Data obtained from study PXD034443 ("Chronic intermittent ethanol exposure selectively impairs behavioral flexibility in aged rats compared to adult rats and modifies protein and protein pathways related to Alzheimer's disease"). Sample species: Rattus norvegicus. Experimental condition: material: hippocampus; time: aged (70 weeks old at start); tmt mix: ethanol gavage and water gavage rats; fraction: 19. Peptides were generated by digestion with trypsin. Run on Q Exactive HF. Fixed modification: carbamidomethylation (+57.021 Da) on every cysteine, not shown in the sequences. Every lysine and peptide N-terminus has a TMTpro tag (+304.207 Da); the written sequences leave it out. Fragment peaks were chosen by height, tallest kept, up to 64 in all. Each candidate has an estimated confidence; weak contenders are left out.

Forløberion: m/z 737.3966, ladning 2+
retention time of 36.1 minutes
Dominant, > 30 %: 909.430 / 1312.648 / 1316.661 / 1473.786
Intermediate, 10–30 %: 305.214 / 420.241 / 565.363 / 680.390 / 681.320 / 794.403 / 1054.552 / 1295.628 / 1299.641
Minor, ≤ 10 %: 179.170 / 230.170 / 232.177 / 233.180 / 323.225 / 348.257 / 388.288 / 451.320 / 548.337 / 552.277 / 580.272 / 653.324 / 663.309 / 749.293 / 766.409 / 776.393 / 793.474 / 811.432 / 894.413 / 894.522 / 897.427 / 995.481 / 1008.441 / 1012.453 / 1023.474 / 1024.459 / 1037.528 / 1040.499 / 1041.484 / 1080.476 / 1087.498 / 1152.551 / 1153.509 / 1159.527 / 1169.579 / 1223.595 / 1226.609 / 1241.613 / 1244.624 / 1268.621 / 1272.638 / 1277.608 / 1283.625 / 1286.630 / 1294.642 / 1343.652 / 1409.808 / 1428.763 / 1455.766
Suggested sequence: DCTLDNK
P(correct): 99%
Mods: only the fixed ones
Chemical formula: C49[13C]14H106N12[15N]4O21S
Error: -0.3 ppm
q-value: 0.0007
Source protein: Protein-tyrosine kinase 2-beta (Ptk2b, P70600)
Protein positions: 462-468
Neutral mass: 1472.779 Da
Order taken from the database: none
Marked peaks:
305.21 tag ion
420.24 b1
451.32 y1
548.34 y2-NH3
552.28 a2
565.36 y2
580.27 b2
653.32 a3
663.31 b3-H2O
680.39 y3
681.32 b3
766.41 a4
776.39 b4-H2O
793.47 y4
794.40 b4
894.52 y5
909.43 b5
995.48 a6
1023.47 b6
1037.53 y6-NH3
1054.55 y6
1473.79 precursor